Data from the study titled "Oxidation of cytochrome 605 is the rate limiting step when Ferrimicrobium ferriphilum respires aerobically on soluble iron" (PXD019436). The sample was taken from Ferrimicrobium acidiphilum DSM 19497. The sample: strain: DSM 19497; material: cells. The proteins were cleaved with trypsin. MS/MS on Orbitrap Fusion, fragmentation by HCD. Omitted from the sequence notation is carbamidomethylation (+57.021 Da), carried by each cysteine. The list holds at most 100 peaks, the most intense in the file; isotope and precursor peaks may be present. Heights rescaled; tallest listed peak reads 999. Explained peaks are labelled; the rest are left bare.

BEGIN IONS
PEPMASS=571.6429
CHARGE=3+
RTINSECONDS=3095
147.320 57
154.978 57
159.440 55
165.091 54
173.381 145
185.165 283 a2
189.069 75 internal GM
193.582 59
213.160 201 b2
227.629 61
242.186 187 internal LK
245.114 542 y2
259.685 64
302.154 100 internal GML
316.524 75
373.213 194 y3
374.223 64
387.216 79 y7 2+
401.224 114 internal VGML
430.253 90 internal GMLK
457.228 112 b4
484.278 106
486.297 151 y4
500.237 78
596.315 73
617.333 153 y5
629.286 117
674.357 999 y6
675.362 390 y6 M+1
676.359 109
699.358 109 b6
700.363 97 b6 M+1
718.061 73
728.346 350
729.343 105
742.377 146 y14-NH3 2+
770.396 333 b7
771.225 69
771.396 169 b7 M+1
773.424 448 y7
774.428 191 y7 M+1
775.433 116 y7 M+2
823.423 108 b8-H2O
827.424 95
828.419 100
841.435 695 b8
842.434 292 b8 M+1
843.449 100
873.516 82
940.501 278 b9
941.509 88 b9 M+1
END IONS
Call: VIEDIEAAVVGMLKPE (confidence 99%)
Modifications: none | Chemical formula: C76H129N17O25S | Share of listed intensity explained: 76% | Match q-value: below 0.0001 | Protein match: Translation initiation factor IF-2 (infB, A0A0D8FYI4) | Species: Ferrimicrobium acidiphilum | Neutral mass: 1711.907 Da | Cleavage: one end was not made by the enzyme | Order taken from the database: V1-I2, E3-D4, I5-E6, P15-E16